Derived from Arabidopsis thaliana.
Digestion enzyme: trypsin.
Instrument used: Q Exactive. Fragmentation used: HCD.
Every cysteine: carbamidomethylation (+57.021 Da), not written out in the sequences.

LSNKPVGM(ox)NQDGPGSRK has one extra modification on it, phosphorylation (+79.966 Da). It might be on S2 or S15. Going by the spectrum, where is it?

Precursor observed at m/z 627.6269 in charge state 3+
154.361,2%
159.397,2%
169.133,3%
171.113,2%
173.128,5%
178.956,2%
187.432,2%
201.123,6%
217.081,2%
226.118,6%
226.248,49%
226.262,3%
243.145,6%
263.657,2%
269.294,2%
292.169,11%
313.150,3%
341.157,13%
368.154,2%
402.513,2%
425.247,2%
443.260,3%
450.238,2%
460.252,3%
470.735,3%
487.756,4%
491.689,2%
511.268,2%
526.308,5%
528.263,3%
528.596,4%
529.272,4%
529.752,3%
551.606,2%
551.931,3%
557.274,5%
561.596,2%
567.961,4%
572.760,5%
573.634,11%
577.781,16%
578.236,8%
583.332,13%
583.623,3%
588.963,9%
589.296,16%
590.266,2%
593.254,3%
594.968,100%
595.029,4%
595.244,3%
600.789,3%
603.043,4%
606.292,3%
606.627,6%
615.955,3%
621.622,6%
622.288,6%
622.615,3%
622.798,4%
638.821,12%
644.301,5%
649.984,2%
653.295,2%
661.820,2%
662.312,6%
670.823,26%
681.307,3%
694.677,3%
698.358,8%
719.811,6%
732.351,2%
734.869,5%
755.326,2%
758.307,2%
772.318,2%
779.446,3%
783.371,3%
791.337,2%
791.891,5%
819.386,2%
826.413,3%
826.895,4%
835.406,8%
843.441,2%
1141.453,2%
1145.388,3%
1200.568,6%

site: S15 | peptide: LSNKPVGM(ox)NQDGPGS(ph)RK. S15 accounts for b2 at 201.123, y6++ at 341.157 and y13++ at 719.811, which S2 cannot do.

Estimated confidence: confident
Fragment assignments: 173.128 a2 | 201.123 b2 | 243.145 internal-NK | 263.657 y5-H3PO4++ | 292.169 y6-H3PO4++ | 341.157 y6++ | 425.247 b4-H2O | 443.260 b4 | 470.735 b9-NH3++ | 526.308 y5-H3PO4 | 572.760 y11-H3PO4++ | 583.332 y6-H3PO4 | 594.968 parent-H3PO4+++ | 600.789 b11++ | 606.292 parent-CH4SO+++ | 606.627 parent-CH4SO+++ M+1 | 621.622 parent-H2O+++ | 622.288 y12-H3PO4++ | 670.823 y13-H3PO4++ | 681.307 y6 | 698.358 y7-H3PO4 | 719.811 y13++ | 734.869 y14-H3PO4++ | 779.446 b8-CH4SO | 791.891 y15-H3PO4++ | 826.413 b8-NH3 | 835.406 y16-H3PO4++ | 843.441 b8 | 1200.568 b11